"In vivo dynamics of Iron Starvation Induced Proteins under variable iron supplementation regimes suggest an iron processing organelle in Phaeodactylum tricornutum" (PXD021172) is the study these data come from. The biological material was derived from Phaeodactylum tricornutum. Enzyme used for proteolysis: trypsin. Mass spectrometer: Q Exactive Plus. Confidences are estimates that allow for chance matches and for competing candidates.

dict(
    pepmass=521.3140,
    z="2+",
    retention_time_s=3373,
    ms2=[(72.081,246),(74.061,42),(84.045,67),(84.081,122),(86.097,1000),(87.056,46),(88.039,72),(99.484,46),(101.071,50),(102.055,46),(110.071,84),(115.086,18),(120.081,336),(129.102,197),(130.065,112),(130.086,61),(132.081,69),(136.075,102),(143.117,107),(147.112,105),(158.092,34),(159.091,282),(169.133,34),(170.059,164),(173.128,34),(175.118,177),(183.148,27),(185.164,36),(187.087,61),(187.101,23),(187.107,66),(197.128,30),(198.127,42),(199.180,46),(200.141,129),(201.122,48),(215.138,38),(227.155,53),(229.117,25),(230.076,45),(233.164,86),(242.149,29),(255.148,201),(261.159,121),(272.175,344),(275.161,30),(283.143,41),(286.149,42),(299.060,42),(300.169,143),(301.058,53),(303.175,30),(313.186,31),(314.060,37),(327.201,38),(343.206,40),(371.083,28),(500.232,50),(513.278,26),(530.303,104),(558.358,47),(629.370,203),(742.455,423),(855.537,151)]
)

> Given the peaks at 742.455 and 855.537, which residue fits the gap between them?
With a residue mass of 113.084, leucine or isoleucine (L/I) matches the gap of 113.082.

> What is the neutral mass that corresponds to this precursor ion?
1040.613 Da, where the mass equals 2 times (m/z − 1.00728).

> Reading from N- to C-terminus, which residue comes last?
Residue: arginine (R).

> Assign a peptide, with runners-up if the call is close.
WLLVNIQR
Confidence in the match: 99%

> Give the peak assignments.
72.081  immonium V
84.045  immonium Q-NH3
86.097  immonium L/I
87.056  immonium N
101.071  immonium Q
158.092  y1-NH3
159.091  immonium W
175.118  y1
242.149  internal-IQ
272.175  a2
286.149  y2-NH3
300.169  b2
303.175  y2
327.201  internal-LVN
513.278  y4-NH3
530.303  y4
629.370  y5
742.455  y6
855.537  y7

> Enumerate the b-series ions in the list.
b2.

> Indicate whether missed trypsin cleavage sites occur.
No.